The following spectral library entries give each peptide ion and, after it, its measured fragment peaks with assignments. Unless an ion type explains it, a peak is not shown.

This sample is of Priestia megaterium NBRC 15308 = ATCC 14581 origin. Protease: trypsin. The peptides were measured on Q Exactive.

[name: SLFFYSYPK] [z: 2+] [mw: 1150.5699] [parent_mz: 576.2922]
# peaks
84.081 / 82 "Imm-K-17", 86.097 / 276 "Imm-L/I", 120.081 / 732 "Imm-F", 129.102 / 87 "y1-18", 130.086 / 31 "y1-17",
136.076 / 76 "Imm-Y", 147.113 / 55 "y1", 173.128 / 999 "a2", 201.123 / 157 "b2", 226.155 / 42 "y2-18",
244.165 / 165 "y2", 251.102 / 10 "int YS", 267.148 / 104 "int FF-28", 295.145 / 30 "int FF", 348.192 / 11 "b3",
380.161 / 15 "int FYS-18", 398.174 / 14 "int FYS", 407.228 / 22 "y3", 494.260 / 20 "y4", 657.325 / 38 "y5"
Estimated probability: 0.99

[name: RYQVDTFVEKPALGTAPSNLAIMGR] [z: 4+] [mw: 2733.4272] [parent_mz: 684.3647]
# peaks
202.082 / 51 "int SN", 215.113 / 47 "y2-17", 232.140 / 78 "y2", 281.123 / 83 "int PSN-18", 282.181 / 108 "int PAL",
299.135 / 167 "int PSN", 339.203 / 53 "int PALG", 346.152 / 68 "y3-17", 363.180 / 210 "y3", 412.216 / 60 "int PSNL",
459.238 / 44 "y4-17", 476.264 / 489 "y4", 519.304 / 48 "a4", 547.302 / 999 "b4", 660.387 / 189 "y6",
662.323 / 425 "b5", 763.373 / 184 "b6", 774.428 / 200 "y7", 844.439 / 76 "y8-17", 861.458 / 252 "y8",
879.965 / 70 "b16-18^2", 882.446 / 84 "a7", 910.439 / 302 "b7", 940.500 / 41 "y9-18", 941.490 / 76 "y9-17",
958.512 / 634 "y9", 981.512 / 197 "a8", 1009.511 / 332 "b8", 1110.554 / 105 "a9", 1138.553 / 531 "b9",
1266.650 / 199 "b10"
Estimated probability: 0.99

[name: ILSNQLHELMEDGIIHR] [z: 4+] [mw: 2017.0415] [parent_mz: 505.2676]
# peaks
158.092 / 102 "y1-17", 175.119 / 985 "y1", 199.180 / 727 "a2", 213.135 / 134 "y3^2", 227.176 / 117 "b2",
312.177 / 408 "y2", 425.262 / 999 "y3", 538.348 / 74 "y4", 595.367 / 699 "y5", 710.401 / 360 "y6",
822.413 / 178 "y7-17", 839.435 / 107 "y7", 970.479 / 126 "y8", 1083.554 / 116 "y9"
Estimated probability: 0.99

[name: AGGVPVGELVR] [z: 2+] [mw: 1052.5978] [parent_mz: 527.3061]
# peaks
84.045 / 82 "Imm-E-18", 86.097 / 999 "Imm-L/I", 101.071 / 23 "a2", 102.055 / 56 "Imm-E", 112.087 / 12 "Imm-R-17",
129.066 / 88 "b2", 158.092 / 17 "a3", 169.133 / 266 "int VP-28", 175.119 / 68 "y1", 186.087 / 297 "b3",
187.071 / 11 "int GE", 197.129 / 57 "int VP", 214.118 / 12 "int GGV", 215.139 / 69 "int EL-28", 243.134 / 39 "int EL",
257.161 / 308 "y2-17", 285.156 / 30 "b4", 300.155 / 18 "int GEL", 383.192 / 11 "int PVGE", 387.271 / 21 "y3",
573.335 / 201 "y5", 672.402 / 61 "y6", 769.455 / 156 "y7", 965.536 / 61 "y10-17"
Estimated probability: 0.99